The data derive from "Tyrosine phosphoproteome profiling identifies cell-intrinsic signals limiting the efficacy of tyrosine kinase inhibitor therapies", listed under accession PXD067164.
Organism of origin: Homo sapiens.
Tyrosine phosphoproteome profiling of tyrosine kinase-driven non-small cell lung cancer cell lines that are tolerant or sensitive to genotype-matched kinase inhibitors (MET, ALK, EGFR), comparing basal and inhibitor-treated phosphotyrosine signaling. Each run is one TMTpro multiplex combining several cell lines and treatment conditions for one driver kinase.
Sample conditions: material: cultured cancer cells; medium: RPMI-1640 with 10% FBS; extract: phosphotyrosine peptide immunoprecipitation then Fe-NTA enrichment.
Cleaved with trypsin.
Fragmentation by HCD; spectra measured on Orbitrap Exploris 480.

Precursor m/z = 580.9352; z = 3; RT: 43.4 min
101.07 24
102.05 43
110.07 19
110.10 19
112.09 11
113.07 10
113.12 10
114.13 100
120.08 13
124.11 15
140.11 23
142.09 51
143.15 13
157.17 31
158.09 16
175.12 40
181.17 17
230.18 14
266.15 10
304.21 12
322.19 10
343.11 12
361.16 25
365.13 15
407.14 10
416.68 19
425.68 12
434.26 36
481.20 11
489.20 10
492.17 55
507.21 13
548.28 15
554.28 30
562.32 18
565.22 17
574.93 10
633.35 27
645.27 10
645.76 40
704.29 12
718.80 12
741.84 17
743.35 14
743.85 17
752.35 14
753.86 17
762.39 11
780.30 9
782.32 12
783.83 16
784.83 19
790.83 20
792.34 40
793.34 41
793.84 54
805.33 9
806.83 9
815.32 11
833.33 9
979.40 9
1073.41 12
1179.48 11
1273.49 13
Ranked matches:
- (tmtpro)-EQAEEERY(ph)FR, probability 0.99
PTMs: a TMTpro tag on the N-terminus and phosphorylation on Y8 | Calculated mass: 1739.7841 Da | Matched intensity: 35% | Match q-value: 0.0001 | Species: Homo sapiens | Measured neutral mass: 1739.784 Da | Residues the ladder does not order: none
Identified fragments: 101.07 [immonium Q]; 102.05 [immonium E]; 112.09 [immonium R-NH3]; 120.08 [immonium F]; 158.09 [y1-NH3]; 175.12 [y1]; 322.19 [y2]; 361.16 [y4(2+)]; 416.68 [y5-H2O(2+)]; 425.68 [y5(2+)]; 434.26 [b1]; 481.20 [y6-H2O(2+)]; 548.28 [precursor-H3PO4(3+)]; 562.32 [b2]; 565.22 [y3]; 574.93 [precursor-H2O(3+)]; 633.35 [b3]; 645.27 [y9-H2O(2+)]; 645.76 [y9-NH3(2+)]; 704.29 [y4-NH3]; 762.39 [b4]; 833.33 [y5-NH3]; 979.40 [y6]; 1179.48 [y8]